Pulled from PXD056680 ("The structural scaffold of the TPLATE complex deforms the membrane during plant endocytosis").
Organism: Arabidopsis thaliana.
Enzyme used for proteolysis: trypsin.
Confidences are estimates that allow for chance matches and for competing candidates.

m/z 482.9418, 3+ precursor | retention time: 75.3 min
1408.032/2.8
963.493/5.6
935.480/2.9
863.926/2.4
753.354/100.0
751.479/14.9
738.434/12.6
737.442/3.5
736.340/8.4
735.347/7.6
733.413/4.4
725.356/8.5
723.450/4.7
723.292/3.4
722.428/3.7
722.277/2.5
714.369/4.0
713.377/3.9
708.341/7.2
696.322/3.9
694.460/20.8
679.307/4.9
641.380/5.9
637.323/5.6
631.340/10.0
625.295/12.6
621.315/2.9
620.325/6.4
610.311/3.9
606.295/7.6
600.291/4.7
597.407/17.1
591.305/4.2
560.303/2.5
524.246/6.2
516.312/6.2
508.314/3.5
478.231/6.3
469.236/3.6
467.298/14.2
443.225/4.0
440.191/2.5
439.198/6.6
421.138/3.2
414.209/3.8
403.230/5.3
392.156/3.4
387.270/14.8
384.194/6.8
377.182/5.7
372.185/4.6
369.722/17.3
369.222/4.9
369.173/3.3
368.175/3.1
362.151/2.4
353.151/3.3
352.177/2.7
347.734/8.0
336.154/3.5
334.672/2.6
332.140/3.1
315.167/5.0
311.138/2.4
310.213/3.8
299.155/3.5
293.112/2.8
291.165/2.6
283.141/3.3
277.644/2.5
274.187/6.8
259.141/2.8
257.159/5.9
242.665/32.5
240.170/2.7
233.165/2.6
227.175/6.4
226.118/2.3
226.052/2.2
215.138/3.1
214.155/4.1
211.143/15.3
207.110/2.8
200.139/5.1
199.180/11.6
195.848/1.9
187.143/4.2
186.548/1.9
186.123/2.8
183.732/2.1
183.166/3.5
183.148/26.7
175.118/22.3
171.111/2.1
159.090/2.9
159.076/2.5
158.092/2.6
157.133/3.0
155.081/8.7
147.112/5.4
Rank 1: [Carbamidomethyl]-KEYFAGPLPLVR (moderate, 80%); K[Carbamidomethyl]EYFAGPLPLVR (very weak, 5%)
These differ only in where the modification sits.
Neutral mass: 1445.804 Da
Peak annotations under the best match: 175.118 [y1], 274.187 [y2], 387.270 [y3], 242.665 [y4++], 597.407 [y5], 694.460 [y6], 347.734 [y6++], 751.479 [y7], 186.123 [b1], 315.167 [b2], 478.231 [b3], 625.295 [b4], 753.354 [b6], 377.182 [b6++], 963.493 [b8], 158.092 [y1-NH3], 257.159 [y2-NH3], 467.298 [y4-NH3], 679.307 [b5-NH3], 735.347 [b6-H2O], 368.175 [b6-H2O++], 725.356 [a6], 155.081 [int. GP], 183.148 [int. PL-CO], 211.143 [int. PL], 226.118 [int. AGP], 283.141 [int. YF-CO], 293.112 [int. EY], 310.213 [int. PLV], 311.138 [int. YF], 439.198 [int. YFAG]